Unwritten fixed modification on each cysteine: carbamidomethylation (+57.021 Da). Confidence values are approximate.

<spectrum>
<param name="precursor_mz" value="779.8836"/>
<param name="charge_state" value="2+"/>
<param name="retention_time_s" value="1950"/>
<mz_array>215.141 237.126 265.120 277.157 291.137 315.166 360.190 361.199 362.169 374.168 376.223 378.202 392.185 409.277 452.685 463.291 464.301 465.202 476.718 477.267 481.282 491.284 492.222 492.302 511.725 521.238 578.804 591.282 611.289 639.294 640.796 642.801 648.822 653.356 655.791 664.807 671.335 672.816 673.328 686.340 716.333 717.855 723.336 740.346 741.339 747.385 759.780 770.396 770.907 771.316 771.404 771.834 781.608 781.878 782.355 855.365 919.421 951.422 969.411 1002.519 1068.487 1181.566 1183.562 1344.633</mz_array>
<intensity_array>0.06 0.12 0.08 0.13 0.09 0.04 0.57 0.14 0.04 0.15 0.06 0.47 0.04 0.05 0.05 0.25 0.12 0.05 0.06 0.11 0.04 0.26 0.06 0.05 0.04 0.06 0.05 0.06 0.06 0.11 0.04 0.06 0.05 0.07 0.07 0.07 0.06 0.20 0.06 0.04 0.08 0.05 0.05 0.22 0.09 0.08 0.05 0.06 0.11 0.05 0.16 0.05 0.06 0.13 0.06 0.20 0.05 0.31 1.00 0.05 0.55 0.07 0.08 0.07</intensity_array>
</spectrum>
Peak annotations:
492.222 → y4+
639.294 → y5+ +F
740.346 → y6+ +T
855.365 → y7+ +D
969.411 → y8+ +N
1068.487 → y9+ +V
1181.566 → y10+ +L
591.282 → y10++
1344.633 → y11+ +Y
672.816 → y11++
723.336 → y12++ +T
215.141 → b2+ +IT
378.202 → b3+ +Y
491.284 → b4+ +L
362.169 → y6-NH3++
951.422 → y8-H2O+
360.190 → b3-H2O+
463.291 → a4+
265.120 → TY internal
376.223 → YLV internal
477.267 → TYLV internal
Match: ITYLVNDTFDTEK
Posterior probability: 0.99
Also possible: none
Explained intensity: 61%; Bond coverage: 9 of 12; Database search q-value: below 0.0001

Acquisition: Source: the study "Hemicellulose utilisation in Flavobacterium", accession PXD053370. Taxon: Flavobacterium sp. F52. Cultures harvested at mid-late growth, lysed by boiling in LDS buffer, single SDS-PAGE gel band excised, reduced/alkylated, trypsin digested; nanoLC-ESI-MS/MS on Orbitrap Fusion, 60 min gradient, 25 cm column; MaxQuant LFQ. Conditions of this sample: strain: DSM2064 (UW101); material: whole cells; medium: minimal A medium with glucose. The digesting enzyme was trypsin. Instrument used: Orbitrap Fusion.